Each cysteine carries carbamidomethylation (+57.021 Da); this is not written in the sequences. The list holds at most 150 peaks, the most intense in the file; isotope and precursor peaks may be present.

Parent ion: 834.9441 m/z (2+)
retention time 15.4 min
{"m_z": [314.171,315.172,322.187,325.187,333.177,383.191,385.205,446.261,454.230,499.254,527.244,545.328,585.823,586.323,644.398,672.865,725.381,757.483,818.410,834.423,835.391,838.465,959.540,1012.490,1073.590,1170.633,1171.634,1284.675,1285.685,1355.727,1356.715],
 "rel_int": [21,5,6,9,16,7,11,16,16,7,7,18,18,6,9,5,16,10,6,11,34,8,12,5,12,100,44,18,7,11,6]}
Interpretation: ALEANPNSDLVVLGEK, 99%
Explained intensity: 73%
Bonds covered: 10 of 15
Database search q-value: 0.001
Residues the ladder does not order: A1-E3, S8-D9, G14-K16
Labelled peaks: y11 1170.633, y11 iso1 1171.634, b3 314.171, y5 545.328, y12 1284.675, y11 2+ 585.823, y3 333.177, y4 446.261, y10 1073.590, y9 959.540, y13 1355.727, b4 385.205, y7 757.483, y6 644.398, internal PNSDL 527.244, y12 iso1 1285.685, b5 499.254, y11 2+ iso1 586.323, b3 iso1 315.172

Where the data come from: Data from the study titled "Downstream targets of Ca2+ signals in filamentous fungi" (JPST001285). The study asks how calcium signals in hyphae of the filamentous fungus Aspergillus nidulans are passed to downstream targets. GFP- or RFP-tagged calmodulin and the calmodulin-dependent kinases CmkA, CmkB and CmkC were immunoprecipitated, and co-precipitating proteins were identified by LC-MS/MS against an untagged wild type control. This dataset holds two runs from the CmkC pull-down. Sample details: organism: Aspergillus nidulans. Digested with trypsin. The peptide ions were fragmented by HCD; the mass spectrometer was Q Exactive.